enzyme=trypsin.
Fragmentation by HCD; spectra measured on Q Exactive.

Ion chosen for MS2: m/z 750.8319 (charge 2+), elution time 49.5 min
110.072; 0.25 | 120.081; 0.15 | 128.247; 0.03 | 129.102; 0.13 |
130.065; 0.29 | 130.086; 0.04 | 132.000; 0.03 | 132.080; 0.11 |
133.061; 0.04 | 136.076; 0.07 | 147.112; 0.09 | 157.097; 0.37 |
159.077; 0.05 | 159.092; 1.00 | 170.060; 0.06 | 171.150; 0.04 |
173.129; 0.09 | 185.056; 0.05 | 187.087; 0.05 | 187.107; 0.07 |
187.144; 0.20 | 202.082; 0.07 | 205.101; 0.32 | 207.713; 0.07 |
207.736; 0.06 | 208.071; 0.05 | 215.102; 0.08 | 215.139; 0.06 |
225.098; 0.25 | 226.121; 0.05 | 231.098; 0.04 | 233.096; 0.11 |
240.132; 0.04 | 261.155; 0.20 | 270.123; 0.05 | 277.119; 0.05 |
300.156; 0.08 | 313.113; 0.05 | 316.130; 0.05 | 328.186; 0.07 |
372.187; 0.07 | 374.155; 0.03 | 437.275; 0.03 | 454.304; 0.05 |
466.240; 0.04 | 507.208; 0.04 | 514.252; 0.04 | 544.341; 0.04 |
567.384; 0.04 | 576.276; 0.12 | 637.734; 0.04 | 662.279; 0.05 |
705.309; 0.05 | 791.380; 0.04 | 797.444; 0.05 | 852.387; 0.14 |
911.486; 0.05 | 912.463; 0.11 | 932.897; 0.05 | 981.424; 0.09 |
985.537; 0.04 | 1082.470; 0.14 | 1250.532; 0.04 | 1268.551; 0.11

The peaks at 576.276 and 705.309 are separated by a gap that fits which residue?
Peak-to-peak difference 129.033; matches glutamate (E), residue mass 129.043.

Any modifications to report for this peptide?
None.

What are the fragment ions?
147.112 y(1)
261.155 y(2)
576.276 y(4)
705.309 y(5)
852.387 y(6)
981.424 y(7)
1082.470 y(8)
1268.551 y(9)
233.096 b(2)
129.102 y(1)-H2O
130.086 y(1)-NH3
372.187 y(3)-H2O
1250.532 y(9)-H2O
205.101 a(2)
231.098 int TE
277.119 int EF
316.130 int EW
507.208 int TEFE
120.081 Imm-F
159.092 Imm-W

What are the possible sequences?
#1 TMWTEFEWENK (confidence 0.99)

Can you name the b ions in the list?
b2.

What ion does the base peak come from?
You are looking at Imm-W at m/z 159.092, which corresponds to the immonium ion of tryptophan.

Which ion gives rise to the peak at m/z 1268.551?
The identity of the m/z 1268.551 peak is y(9): the last 9 residues (WTEFEWENK), charge 1+.